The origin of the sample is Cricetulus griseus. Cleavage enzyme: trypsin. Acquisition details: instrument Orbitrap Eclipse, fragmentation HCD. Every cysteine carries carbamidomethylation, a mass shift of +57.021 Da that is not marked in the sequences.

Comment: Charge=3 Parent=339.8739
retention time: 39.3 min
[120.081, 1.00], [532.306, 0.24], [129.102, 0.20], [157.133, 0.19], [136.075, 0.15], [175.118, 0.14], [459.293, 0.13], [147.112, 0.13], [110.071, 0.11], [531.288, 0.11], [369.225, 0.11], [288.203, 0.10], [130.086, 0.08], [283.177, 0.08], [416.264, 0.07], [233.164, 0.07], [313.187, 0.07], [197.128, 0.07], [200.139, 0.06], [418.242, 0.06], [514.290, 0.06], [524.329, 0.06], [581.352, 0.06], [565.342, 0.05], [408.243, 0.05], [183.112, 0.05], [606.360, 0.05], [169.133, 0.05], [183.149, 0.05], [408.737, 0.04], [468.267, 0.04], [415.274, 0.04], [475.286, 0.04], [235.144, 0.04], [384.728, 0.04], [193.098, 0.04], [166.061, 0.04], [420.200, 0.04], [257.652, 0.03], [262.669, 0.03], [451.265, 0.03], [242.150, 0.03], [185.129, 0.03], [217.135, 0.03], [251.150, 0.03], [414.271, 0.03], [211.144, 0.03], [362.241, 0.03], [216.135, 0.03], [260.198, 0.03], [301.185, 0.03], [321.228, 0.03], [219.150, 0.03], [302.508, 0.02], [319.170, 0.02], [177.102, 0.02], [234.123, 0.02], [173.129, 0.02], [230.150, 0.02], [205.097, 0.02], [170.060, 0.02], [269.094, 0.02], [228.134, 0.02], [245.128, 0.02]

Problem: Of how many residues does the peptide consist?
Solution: It has 9 residues.

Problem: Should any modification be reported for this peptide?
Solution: No modification to report.

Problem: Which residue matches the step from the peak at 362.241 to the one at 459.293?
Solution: Gap: 97.052 | Match: proline (P) | Residue mass: 97.053

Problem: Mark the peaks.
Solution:
ion	m/z
imm. F	120.081
y1-H2O	129.102
y1-NH3	130.086
y1	147.112
a2	157.133
b2	185.129
y4++	230.150
b3	313.187
y3	362.241
y7-H2O++	408.243
y7-NH3++	408.737
y4	459.293
y5	606.360

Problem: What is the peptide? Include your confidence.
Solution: ALQVFPSKK [very high]

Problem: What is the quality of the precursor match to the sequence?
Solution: Error -2.0 ppm vs. calculated m/z 339.8746.